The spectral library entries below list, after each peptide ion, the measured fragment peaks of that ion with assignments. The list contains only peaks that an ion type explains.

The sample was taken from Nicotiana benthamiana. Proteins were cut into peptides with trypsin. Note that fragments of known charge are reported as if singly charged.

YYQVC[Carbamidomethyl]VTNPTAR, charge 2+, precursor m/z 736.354
* m=101.071 h=0.469 imm. Q
* m=133.043 h=0.045 imm. C(cam)
* m=136.076 h=0.459 imm. Y
* m=175.119 h=0.070 y1
* m=201.123 h=0.023 int. VT
* m=246.156 h=0.021 y2
* m=260.106 h=0.022 int. VC[Carbamidomethyl]
* m=292.129 h=0.158 int. YQ
* m=299.139 h=0.612 a2
* m=327.134 h=0.286 b2
* m=427.197 h=0.021 a3
* m=427.230 h=0.032 y4-NH3
* m=444.256 h=0.293 y4
* m=455.192 h=0.533 b3
* m=558.298 h=0.140 y5
* m=1017.513 h=1.000 y9
* m=1127.561 h=0.458 y10-H2O
* m=1128.545 h=0.146 y10-NH3
* m=1145.571 h=0.493 y10
* m=1308.639 h=0.034 y11
Chance of being right: 0.99